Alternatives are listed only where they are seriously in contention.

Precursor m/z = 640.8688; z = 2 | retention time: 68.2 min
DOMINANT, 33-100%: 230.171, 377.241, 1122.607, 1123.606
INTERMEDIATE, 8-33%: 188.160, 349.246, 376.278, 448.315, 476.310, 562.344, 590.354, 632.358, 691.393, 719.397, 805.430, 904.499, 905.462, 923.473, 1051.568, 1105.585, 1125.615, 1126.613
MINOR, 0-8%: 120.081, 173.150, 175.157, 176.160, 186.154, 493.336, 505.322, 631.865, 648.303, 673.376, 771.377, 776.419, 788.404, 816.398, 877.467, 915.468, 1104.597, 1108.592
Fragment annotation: {"whole tag": 230.171, "b(1)": 377.241, "y(5)": 805.430, "y(3)": 562.344, "y(6)": 904.499, "y(1)": 376.278, "a(1)": 349.246, "b(2)": 476.310, "b(3)": 590.354, "b(4)": 719.397, "y(4)": 691.393, "b(6)": 905.462, "a(2)": 448.315, "parent-NH3++": 632.358, "b(5)": 776.419, "a(6)": 877.467, "y(2)": 505.322, "y(4)-H2O": 673.376, "y(5)-NH3": 788.404, "parent-H2O++": 631.865, "immonium F": 120.081}
Shortlist: {"[TMT6plex]-FVNEGEK[TMT6plex]": "99%"}
PTMs: a TMT 6/10/11-plex tag on the N-terminus and a TMT 6/10/11-plex tag on K7
Calculated mass: 1279.7178 Da
Explained intensity: 65%
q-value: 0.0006
Protein: Elongation factor P (efp, B8FQ76)
Position in protein: 165-171
Species: Desulfitobacterium hafniense
Specificity: one end was not made by the enzyme

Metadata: In terms of species, the sample is from Desulfitobacterium hafniense DCB-2. Proteolysis: trypsin. The measurements used Orbitrap Fusion Lumos as the mass spectrometer and HCD for fragmentation.